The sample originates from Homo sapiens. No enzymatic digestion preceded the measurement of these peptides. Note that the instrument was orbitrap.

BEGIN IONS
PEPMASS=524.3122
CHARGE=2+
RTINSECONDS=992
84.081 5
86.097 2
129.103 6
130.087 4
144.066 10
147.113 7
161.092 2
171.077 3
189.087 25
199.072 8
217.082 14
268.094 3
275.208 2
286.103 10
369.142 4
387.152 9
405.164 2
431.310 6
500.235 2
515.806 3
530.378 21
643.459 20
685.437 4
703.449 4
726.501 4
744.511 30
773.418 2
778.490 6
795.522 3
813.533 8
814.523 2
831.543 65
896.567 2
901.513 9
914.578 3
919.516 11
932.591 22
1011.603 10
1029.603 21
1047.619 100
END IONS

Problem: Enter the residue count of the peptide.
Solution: 9 amino acid residues.

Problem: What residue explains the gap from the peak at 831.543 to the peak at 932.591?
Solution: Taking the difference yields 101.048, in agreement with threonine (T), residue mass 101.048.

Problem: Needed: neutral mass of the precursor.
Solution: The neutral mass is 1046.610 Da, from (m/z − 1.00728) × 2.

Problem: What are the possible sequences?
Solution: DTSTIVRKK (99%)

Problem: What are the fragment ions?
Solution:
84.081: imm(K-17)
86.097: imm(L/I)
129.103: y1-18
130.087: y1-17
147.113: y1
189.087: a2
199.072: b2-18
217.082: b2
275.208: y2
286.103: b3-18
387.152: b4-18
405.164: b4
431.310: y3
500.235: b5-18
530.378: y4
643.459: y5
726.501: y6-18
744.511: y6
773.418: b7
813.533: y7-18
814.523: y7-17
831.543: y7
901.513: b8
914.578: y8-18
932.591: y8
1047.619: parent

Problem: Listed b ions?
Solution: b2, b4, b7 and b8.

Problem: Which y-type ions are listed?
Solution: y1, y2, y3, y4, y5, y6, y7 and y8.

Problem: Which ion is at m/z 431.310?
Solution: The peak at m/z 431.310 is assigned to y3, which represents the last 3 residues (RKK), charge 1+.

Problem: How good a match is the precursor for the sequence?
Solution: Referenced to the computed m/z of 524.3115, the error is +1.4 ppm.